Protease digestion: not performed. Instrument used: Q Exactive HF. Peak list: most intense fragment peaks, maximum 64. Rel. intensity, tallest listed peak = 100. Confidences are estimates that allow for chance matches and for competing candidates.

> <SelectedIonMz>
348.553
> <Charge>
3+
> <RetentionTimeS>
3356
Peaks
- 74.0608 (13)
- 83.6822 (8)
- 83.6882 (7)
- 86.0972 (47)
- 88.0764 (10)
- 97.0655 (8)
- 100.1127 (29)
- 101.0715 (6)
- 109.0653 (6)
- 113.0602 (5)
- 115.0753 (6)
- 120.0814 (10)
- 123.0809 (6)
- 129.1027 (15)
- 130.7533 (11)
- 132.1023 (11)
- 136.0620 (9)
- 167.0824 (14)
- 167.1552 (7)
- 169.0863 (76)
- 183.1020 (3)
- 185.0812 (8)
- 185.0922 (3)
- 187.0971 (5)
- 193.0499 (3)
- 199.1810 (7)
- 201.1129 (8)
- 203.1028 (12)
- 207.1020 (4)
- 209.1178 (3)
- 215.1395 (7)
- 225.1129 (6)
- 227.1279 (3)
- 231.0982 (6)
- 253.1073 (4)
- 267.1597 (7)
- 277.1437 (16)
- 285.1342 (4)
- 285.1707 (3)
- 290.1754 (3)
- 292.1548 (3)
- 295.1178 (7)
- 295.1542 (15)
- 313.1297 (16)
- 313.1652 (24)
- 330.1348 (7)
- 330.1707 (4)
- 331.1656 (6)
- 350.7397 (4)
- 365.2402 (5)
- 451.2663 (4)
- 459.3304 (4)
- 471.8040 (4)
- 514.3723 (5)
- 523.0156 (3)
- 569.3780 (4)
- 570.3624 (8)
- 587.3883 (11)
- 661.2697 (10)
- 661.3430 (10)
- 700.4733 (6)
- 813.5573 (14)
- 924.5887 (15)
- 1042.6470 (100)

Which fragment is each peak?
- y1, 132.1023
- y4, 459.3304
- y5, 587.3883
- y6, 700.4733
- y6++, 350.7397
- y7, 813.5573
- y8++, 471.8040
- b2, 231.0982
- y5-NH3, 570.3624
- y8-H2O, 924.5887
- a1, 74.0608
- a2, 203.1028
- imm. L/I, 86.0972
- imm. Q, 101.0715

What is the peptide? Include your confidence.
TELIQKAKL, 99%